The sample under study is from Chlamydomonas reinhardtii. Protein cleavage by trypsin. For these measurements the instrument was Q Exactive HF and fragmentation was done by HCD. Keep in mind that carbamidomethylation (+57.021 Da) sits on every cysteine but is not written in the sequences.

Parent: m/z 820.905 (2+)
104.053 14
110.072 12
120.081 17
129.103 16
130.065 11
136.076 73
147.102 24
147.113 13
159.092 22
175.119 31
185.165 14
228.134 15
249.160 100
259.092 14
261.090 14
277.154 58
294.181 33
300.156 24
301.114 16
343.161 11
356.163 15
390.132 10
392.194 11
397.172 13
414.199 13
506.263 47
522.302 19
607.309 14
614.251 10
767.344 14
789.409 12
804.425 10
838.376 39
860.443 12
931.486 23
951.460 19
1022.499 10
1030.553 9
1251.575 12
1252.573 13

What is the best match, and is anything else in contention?
LYLNDAIACTPDFK
Reliability: near certain
Could also be: none close

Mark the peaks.
120.081 = imm(F); 129.103 = y_1-H2O; 136.076 = imm(Y); 147.113 = y_1; 228.134 = internal-LN; 249.160 = a_2; 277.154 = b_2; 294.181 = y_2; 300.156 = internal-DAI; 301.114 = internal-NDA; 343.161 = internal-LND; 414.199 = internal-LNDA; 506.263 = y_4; 607.309 = y_5; 767.344 = y_6; 838.376 = y_7; 951.460 = y_8; 1022.499 = y_9; 1251.575 = y_11; 1252.573 = y_11 iso1